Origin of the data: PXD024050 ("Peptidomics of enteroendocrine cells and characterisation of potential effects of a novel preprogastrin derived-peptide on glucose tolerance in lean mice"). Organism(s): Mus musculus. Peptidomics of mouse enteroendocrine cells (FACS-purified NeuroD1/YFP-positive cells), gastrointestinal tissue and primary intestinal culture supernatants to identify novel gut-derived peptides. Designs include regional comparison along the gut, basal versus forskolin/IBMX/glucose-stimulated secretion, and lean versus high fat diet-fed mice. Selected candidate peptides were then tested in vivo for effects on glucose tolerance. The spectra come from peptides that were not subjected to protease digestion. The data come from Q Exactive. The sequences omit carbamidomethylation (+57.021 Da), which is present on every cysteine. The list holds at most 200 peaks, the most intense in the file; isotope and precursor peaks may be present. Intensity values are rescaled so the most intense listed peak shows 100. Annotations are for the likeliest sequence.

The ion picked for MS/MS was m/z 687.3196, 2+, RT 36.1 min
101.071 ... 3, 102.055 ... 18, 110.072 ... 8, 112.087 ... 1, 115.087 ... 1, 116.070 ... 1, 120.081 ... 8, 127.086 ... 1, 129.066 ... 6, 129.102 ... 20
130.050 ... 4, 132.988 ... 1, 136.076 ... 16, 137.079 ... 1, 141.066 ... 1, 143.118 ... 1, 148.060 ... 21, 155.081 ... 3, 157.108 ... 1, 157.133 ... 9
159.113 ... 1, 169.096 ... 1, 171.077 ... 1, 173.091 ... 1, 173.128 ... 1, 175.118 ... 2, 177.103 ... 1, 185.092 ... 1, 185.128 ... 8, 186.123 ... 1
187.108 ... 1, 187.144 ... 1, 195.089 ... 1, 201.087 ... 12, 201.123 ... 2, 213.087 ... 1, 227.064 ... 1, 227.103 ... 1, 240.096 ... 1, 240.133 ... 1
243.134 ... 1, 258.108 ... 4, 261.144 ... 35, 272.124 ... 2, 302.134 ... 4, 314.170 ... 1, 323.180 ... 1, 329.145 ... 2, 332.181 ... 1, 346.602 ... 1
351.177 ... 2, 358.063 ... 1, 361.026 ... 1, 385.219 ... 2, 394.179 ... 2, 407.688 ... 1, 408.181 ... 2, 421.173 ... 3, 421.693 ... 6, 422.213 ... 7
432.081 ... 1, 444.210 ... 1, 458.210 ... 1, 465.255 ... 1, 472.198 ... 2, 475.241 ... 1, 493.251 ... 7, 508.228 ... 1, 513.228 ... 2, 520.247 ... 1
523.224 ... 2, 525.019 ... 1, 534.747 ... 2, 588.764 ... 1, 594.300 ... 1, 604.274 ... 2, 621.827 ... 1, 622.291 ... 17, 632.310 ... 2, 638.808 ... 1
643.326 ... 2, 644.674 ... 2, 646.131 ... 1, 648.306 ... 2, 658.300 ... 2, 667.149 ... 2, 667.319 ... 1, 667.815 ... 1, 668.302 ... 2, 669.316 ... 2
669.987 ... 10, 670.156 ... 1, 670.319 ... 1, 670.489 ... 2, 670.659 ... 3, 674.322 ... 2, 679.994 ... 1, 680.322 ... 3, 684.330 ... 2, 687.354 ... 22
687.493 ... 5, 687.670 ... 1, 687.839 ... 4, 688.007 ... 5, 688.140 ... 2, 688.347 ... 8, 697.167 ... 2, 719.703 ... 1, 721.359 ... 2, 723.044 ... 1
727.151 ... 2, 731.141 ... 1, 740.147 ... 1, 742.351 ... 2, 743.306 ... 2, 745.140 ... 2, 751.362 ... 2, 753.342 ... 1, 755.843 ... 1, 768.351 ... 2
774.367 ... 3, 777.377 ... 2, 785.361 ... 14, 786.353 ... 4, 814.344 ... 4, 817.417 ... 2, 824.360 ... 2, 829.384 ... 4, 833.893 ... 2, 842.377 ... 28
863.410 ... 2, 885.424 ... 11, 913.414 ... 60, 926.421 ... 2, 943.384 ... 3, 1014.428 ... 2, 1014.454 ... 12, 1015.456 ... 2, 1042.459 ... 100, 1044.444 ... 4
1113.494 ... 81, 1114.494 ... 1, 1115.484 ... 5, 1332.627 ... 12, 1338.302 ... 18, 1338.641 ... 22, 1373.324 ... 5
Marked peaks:
| m/z | ion |
|---|---|
| 148.060 | y1 +E |
| 261.144 | y2 +L |
| 332.181 | y3 +A |
| 351.177 | b4 |
| 422.213 | b5 +A |
| 493.251 | b6 +A |
| 622.291 | b7 +E |
| 785.361 | b8 +Y |
| 842.377 | b9 +G |
| 421.693 | b9^2 |
| 913.414 | b10 +A |
| 1042.459 | b11 +E |
| 1113.494 | b12 +A |
| 130.050 | y1-18 |
| 243.134 | y2-18 |
| 314.170 | y3-18 |
| 475.241 | b6-18 |
| 824.360 | b9-18 |
| 129.102 | a2 |
| 186.123 | a3 |
| 323.180 | a4 |
| 465.255 | a6 |
| 594.300 | a7 |
| 885.424 | a10 |
| 101.071 | internal GA-28 |
| 129.066 | internal GA |
| 157.133 | internal AL-28 |
| 173.091 | internal AE-28 |
| 185.128 | internal AL |
| 195.089 | internal GH |
| 201.087 | internal AE |
| 240.096 | internal GAE-18 |
| 258.108 | internal GAE |
| 272.124 | internal AAE |
| 329.145 | internal GAEA |
| 421.173 | internal AEYG |
| 102.055 | Imm-E |
| 110.072 | Imm-H |
| 136.076 | Imm-Y |
| 137.079 | Imm-Y+i |
| 1114.494 | b12+i |
Sequence: VGGHAAEYGAEALE (fairly confident); else IGGHGAEYGAEALE (doubtful)
Calculated monoisotopic mass: 1372.6259 Da | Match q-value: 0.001 | Protein's organism: Bos taurus | Precursor neutral mass: 1372.625 Da